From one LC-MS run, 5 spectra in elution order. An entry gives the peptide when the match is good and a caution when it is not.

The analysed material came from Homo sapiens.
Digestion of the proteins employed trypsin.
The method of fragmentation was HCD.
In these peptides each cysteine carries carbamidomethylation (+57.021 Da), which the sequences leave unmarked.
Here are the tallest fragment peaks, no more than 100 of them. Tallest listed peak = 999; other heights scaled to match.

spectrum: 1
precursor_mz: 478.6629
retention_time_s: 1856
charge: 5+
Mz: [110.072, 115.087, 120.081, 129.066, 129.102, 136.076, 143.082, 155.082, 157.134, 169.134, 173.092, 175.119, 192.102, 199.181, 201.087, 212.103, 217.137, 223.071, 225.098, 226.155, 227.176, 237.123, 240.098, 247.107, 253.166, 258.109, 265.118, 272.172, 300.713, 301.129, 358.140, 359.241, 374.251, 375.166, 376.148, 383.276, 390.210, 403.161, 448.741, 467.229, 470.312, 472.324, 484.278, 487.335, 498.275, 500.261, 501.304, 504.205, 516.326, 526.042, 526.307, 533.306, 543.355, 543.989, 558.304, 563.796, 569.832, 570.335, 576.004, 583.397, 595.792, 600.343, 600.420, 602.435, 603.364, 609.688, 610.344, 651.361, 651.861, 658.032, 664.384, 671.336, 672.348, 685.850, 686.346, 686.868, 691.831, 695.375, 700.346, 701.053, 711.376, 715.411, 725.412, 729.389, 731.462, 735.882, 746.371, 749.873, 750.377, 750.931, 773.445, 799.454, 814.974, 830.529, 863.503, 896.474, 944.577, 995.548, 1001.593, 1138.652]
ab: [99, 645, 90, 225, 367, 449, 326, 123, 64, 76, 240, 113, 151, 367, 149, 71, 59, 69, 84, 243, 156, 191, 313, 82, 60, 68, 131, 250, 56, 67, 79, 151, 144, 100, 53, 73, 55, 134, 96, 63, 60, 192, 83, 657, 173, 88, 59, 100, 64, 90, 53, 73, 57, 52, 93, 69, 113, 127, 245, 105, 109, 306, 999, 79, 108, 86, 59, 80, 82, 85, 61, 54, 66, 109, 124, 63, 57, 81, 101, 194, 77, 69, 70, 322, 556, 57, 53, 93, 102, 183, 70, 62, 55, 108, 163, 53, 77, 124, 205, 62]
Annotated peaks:
110.072 → imm. H
115.087 → a2
129.102 → y1-18
136.076 → imm. Y
143.082 → b2
173.092 → internal-AE-28
199.181 → internal-LL-28
201.087 → internal-AE
226.155 → internal-PK
227.176 → internal-LL
237.123 → internal-YT-28
240.098 → internal-EQ-18
247.107 → internal-YT-18
258.109 → internal-EQ
265.118 → internal-YT
300.713 → y5(2+)
301.129 → internal-YH
374.251 → y3
383.276 → internal-LLR
470.312 → y4-17
487.335 → y4
500.261 → internal-AKYH
501.304 → y9(2+)
569.832 → y10(2+)
570.335 → y10(2+)+i
576.004 → y15(3+)
583.397 → y5-17
600.420 → y5
609.688 → y16(3+)
651.361 → y11(2+)
651.861 → y11(2+)+i
685.850 → b12-18(2+)
686.346 → b12-17(2+)
715.411 → y12(2+)
725.412 → internal-PKAKYH
731.462 → y6
750.931 → y13(2+)
814.974 → y14(2+)
830.529 → y7
863.503 → y15(2+)
944.577 → y8
1001.593 → y9
1138.652 → y10
Peptide candidates: {"AAEQYTPKAKYHGNVMLLRAK": "99%"}
PTMs: none
Mass error: +1.9 ppm
Intensity explained: 60%
Backbone bonds with an ion: 15 of 20
Residues whose order the peaks leave open: E3-Y5, R19-K21

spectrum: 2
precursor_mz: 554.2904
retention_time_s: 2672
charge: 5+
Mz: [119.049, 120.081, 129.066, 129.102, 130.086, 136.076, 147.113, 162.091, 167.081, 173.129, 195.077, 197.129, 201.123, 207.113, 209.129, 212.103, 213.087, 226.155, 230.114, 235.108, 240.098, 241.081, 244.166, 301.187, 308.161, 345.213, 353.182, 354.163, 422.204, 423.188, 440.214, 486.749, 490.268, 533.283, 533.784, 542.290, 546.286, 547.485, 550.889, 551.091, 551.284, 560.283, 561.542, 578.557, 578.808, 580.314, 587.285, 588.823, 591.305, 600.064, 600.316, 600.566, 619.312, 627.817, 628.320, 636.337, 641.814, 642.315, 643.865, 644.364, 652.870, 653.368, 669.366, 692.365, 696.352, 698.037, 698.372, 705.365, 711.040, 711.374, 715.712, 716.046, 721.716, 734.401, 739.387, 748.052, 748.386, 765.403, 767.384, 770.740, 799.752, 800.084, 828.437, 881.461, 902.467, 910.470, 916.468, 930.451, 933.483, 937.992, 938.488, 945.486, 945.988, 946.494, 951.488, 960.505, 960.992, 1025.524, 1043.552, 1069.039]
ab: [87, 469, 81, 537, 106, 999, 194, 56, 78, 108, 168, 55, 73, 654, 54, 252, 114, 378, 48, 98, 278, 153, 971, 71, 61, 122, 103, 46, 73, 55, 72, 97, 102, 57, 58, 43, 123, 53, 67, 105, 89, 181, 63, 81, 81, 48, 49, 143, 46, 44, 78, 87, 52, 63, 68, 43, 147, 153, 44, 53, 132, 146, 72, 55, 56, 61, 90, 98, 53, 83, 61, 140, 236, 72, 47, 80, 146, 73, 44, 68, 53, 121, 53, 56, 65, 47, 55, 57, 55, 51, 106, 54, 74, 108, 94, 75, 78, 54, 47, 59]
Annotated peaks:
120.081 → imm. F
129.102 → y1-18
130.086 → y1-17
136.076 → imm. Y
147.113 → y1
173.129 → internal-LS-28
201.123 → internal-LS
207.113 → internal-SF-28
226.155 → y2-18
230.114 → a2
235.108 → internal-SF
240.098 → b2-18
241.081 → b2-17
244.166 → y2
345.213 → y3
353.182 → b3-18
354.163 → b3-17
440.214 → b4-18
486.749 → b9-18(2+)
490.268 → y4-18
550.889 → precursor-17(5+)
551.091 → precursor-17(5+)+i
560.283 → b10-18(2+)
580.314 → y10-17(2+)
587.285 → b5-18
588.823 → y10(2+)
619.312 → y5-17
636.337 → y5
641.814 → b11-18(2+)
642.315 → b11-18(2+)+i
643.865 → y11-18(2+)
644.364 → y11-18(2+)+i
652.870 → y11(2+)
653.368 → y11(2+)+i
698.037 → y17(3+)
698.372 → y17(3+)+i
711.374 → b18(3+)
721.716 → y18(3+)
734.401 → y12(2+)
770.740 → y19(3+)
799.752 → y20(3+)
800.084 → y20(3+)+i
Peptide candidates: {"QELSFAARSFYYKLRAAEQYTPK": "99%"}
PTMs: none
Mass error: +1.0 ppm
Intensity explained: 64%
Backbone bonds with an ion: 11 of 22
Residues whose order the peaks leave open: Q1-L3, A7-Y11, L14-E18, Q19-Y20

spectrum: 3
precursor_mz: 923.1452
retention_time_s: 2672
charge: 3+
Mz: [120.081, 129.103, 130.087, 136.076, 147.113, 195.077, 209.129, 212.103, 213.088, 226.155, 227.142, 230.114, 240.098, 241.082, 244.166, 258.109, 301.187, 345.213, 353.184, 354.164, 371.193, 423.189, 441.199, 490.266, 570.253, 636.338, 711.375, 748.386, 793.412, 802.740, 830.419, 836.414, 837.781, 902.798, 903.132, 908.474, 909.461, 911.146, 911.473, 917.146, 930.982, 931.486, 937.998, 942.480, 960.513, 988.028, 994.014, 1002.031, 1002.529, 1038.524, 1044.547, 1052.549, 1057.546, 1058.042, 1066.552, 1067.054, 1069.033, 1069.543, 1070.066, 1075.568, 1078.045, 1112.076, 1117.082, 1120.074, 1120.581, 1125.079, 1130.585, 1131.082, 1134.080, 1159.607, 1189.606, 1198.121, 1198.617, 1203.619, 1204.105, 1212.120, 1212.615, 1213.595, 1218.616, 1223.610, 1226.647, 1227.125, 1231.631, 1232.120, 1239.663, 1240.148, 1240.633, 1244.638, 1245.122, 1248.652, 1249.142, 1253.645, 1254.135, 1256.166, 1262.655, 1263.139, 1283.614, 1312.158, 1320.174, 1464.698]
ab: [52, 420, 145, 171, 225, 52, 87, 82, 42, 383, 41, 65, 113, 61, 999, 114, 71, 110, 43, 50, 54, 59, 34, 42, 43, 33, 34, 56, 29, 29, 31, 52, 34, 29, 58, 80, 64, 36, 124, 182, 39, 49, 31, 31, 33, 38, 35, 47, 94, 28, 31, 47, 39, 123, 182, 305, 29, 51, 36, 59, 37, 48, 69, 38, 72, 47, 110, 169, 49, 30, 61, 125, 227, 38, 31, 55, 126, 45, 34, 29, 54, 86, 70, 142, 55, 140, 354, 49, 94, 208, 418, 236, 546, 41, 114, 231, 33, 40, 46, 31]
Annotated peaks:
120.081 → imm. F
129.103 → y1-18
130.087 → y1-17
136.076 → imm. Y
147.113 → y1
226.155 → y2-18
227.142 → y2-17
230.114 → a2
240.098 → b2-18
241.082 → b2-17
244.166 → y2
258.109 → b2
345.213 → y3
353.184 → b3-18
354.164 → b3-17
371.193 → b3
441.199 → b4-17
490.266 → y4-18
636.338 → y5
836.414 → y7
917.146 → precursor-18(3+)
930.982 → b15(2+)
931.486 → b15(2+)+i
1002.031 → b17(2+)
1002.529 → y16-17(2+)
1057.546 → b18-18(2+)
1058.042 → b18-17(2+)
1066.552 → b18(2+)
1067.054 → b18(2+)+i
1130.585 → b19(2+)
1131.082 → b19(2+)+i
1159.607 → y10-17
1212.120 → b20(2+)
1212.615 → b20(2+)+i
1253.645 → b21-18(2+)
1254.135 → b21-17(2+)
1262.655 → b21(2+)
1283.614 → b11-17
1320.174 → y22(2+)
Peptide candidates: {"QELSFAARSFYYKLRAAEQYTPK": "99%"}
PTMs: none
Mass error: +0.3 ppm
Intensity explained: 56%
Backbone bonds with an ion: 11 of 22
Residues whose order the peaks leave open: S4-R15

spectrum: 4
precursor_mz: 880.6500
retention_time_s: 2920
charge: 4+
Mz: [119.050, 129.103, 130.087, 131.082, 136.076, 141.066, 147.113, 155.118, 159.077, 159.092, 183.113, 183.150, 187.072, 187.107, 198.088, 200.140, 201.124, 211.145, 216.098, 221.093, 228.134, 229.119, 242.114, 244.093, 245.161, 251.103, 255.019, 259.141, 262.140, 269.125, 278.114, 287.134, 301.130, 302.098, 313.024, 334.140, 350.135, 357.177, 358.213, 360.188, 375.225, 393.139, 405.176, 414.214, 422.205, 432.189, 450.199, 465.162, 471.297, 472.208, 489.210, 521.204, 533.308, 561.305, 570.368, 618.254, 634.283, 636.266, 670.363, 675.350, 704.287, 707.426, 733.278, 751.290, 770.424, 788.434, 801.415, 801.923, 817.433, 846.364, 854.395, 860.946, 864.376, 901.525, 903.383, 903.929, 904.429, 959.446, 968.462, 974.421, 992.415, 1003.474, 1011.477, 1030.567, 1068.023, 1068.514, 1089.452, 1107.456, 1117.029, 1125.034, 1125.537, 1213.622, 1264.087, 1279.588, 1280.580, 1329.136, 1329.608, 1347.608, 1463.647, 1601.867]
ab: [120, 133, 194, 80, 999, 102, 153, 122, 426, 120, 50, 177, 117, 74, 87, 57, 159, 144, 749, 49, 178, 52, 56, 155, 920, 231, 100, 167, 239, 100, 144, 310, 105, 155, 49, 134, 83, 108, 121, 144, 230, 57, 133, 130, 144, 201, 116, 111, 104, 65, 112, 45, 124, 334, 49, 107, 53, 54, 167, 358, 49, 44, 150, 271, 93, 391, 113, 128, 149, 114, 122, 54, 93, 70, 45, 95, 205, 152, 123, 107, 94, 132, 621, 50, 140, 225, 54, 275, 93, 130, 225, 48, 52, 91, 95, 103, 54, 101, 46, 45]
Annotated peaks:
131.082 → a2
136.076 → imm. Y
141.066 → b2-18
159.077 → b2
198.088 → b3-18
216.098 → b3
244.093 → internal-GAD
259.141 → a4
269.125 → b4-18
287.134 → b4
302.098 → internal-GED
350.135 → internal-YGE
357.177 → internal-DLGA
393.139 → internal-DYN
422.205 → a5
432.189 → b5-18
450.199 → b5
465.162 → internal-YGED
489.210 → b6-18
618.254 → b7-18
636.266 → b7
733.278 → b8-18
751.290 → b8
846.364 → b9-18
864.376 → b9
903.383 → b10-18
968.462 → y17(2+)
974.421 → b11-18
992.415 → b11
1003.474 → y18-17(2+)
1068.514 → y19(2+)
1089.452 → b12-18
1107.456 → b12
1117.029 → y20-17(2+)
1125.537 → y20(2+)
1279.588 → b25(2+)
Peptide candidates: {"TGGAYGEDLGADYNLSQ(+0.98)VCDGKVSVHVIEGDHR": "55%", "TGGAYGEDLGADYN(+0.98)LSQVCDGKVSVHVIEGDHR": "25%", "TGGAYGEDLGADYNLSQVCDGKVSVHVIEGDHR with an M+1 precursor": "10%"}

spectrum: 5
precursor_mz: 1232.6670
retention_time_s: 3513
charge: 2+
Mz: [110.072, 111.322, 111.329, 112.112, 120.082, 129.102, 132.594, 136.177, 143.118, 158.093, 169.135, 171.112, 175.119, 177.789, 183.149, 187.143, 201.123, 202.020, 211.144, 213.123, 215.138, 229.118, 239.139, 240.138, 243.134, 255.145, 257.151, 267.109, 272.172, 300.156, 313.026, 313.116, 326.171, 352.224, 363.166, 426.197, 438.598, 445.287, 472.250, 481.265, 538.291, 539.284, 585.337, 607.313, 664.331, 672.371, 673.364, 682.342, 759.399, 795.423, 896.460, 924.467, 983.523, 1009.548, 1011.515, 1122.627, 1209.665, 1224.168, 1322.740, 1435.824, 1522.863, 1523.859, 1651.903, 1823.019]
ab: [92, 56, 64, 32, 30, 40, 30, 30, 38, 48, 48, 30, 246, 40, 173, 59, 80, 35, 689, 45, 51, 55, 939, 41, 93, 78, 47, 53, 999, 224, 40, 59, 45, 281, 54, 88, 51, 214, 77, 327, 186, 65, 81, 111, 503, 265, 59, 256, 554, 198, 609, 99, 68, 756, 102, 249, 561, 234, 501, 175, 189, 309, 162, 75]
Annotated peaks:
110.072 → imm. H
143.118 → internal-GL-28
158.093 → y1-17
171.112 → internal-GL
175.119 → y1
201.123 → internal-SI
215.138 → internal-LE-28
239.139 → b2-18
243.134 → internal-LE
255.145 → y2-17
257.151 → b2
272.172 → y2
300.156 → internal-LEG
352.224 → b3-18
472.250 → y4
481.265 → b4-18
538.291 → b5-18
585.337 → y5
672.371 → y6
682.342 → b7-18
759.399 → y7
795.423 → b8-18
896.460 → y8
924.467 → b9-18
983.523 → y19(2+)
1009.548 → y9
1011.515 → b10-18
1122.627 → y10
1209.665 → y11
1224.168 → precursor-17(2+)
1322.740 → y12
1435.824 → y13
1522.863 → y14
1523.859 → y14+i
1651.903 → y15
Peptide candidates: {"(+42.01)-TLLEGSGLESIISIIHSSLAEPR": "99%"}
PTMs: acetylation on the N-terminus
Mass error: -1.1 ppm
Intensity explained: 76%
Backbone bonds with an ion: 16 of 22
Residues whose order the peaks leave open: T1-L2, L3-E4, G5-L8, A20-E21